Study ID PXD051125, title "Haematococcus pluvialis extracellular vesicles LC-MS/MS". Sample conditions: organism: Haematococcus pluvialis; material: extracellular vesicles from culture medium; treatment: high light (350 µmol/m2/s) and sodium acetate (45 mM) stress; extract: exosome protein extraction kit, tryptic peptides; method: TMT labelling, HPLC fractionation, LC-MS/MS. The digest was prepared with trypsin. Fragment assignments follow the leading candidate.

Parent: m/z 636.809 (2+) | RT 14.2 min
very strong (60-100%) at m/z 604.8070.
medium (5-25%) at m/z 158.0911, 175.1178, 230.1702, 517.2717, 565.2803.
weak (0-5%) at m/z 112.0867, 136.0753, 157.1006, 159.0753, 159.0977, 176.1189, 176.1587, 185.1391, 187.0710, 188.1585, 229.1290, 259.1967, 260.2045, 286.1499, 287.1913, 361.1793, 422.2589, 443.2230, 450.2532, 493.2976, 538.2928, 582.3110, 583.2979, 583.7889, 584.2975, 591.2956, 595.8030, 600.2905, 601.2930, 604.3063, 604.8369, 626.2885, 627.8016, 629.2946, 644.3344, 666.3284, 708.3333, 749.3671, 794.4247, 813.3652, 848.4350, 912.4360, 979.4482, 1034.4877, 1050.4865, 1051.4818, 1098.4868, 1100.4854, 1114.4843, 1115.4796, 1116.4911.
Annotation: 604.8070 p-CH4SO++ | 175.1178 y1+ | 230.1702 whole tag | 565.2803 b3+ | 158.0911 y1-NH3+ | 644.3344 y6-CH4SO+ | 422.2589 a2+ | 708.3333 y6+ | 749.3671 b5-CH4SO+ | 627.8016 p-H2O++ | 666.3284 b4+ | 813.3652 b5+ | 176.1189 y1+ M+1 | 848.4350 b6-CH4SO+ | 443.2230 y4-NH3+ | 912.4360 b6+ | 1098.4868 b8+ | 287.1913 b1+ | 286.1499 y2-H2O+ | 361.1793 y3+ | 450.2532 b2+ | 136.0753 Y immonium | 112.0867 R-NH3 immonium | 259.1967 a1+
Best candidate: [TMT6plex]-GYDTM[Oxidation]VGER
Probability correct: 99%
Modified residues: a TMT 6/10/11-plex tag on the N-terminus and oxidation on M5 | Elemental formula: C50[13C]4H86N13[15N]O19S | Cleavages seen: 7 of 8 | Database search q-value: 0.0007 | From protein: Mitochondrial half-size ABC transporter, membrane protein (HaLaN_11827, A0A699Z8Y4) | Protein positions: 747-755 | Observed mass: 1271.603 Da